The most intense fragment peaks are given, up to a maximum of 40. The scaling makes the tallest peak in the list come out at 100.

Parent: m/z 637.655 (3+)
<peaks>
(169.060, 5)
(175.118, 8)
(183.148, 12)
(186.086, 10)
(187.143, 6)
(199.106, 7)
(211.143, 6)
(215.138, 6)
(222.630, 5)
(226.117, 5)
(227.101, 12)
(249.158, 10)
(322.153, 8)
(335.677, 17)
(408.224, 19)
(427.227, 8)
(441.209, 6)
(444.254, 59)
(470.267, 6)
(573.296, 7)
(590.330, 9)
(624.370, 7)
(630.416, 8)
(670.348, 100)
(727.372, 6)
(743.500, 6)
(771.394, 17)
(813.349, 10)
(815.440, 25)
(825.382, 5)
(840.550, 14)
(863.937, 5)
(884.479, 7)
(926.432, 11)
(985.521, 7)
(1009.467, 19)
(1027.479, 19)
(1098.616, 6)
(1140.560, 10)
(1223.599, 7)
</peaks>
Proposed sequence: GQFLDHDITLTPEPATR
Match confidence: secure
Formula: C84H131N23O28 | Calculated mass: 1909.9534 Da | Intensity explained: 70% | Protein match: Myeloperoxidase (Mpo, P11247) | Protein positions: 230-246 | Protein's organism: Mus musculus | Precursor neutral mass: 1909.943 Da | Specificity: one end was not made by the enzyme | Residues the ladder does not order: G1-Q2, F3-D7, P14-T16
Fragment assignments: 169.060 -> b(2)-NH3 | 175.118 -> y(1) | 186.086 -> b(2) | 187.143 -> IT-CO internal | 199.106 -> TP internal | 215.138 -> IT internal | 222.630 -> y(4)^2+ | 227.101 -> PE internal | 335.677 -> y(6)^2+ | 427.227 -> y(4)-NH3 | 444.254 -> y(4) | 573.296 -> y(5) | 670.348 -> y(6) | 771.394 -> y(7) | 813.349 -> b(7) | 884.479 -> y(8) | 926.432 -> b(8) | 985.521 -> y(9) | 1009.467 -> b(9)-H2O | 1027.479 -> b(9) | 1098.616 -> y(10) | 1140.560 -> b(10) | 1223.599 -> b(11)-H2O

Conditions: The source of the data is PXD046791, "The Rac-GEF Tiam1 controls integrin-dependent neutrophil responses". The sample derives from Mus musculus. Protease for the digest: trypsin. The measurements used Orbitrap Fusion Lumos as the mass spectrometer and HCD for fragmentation.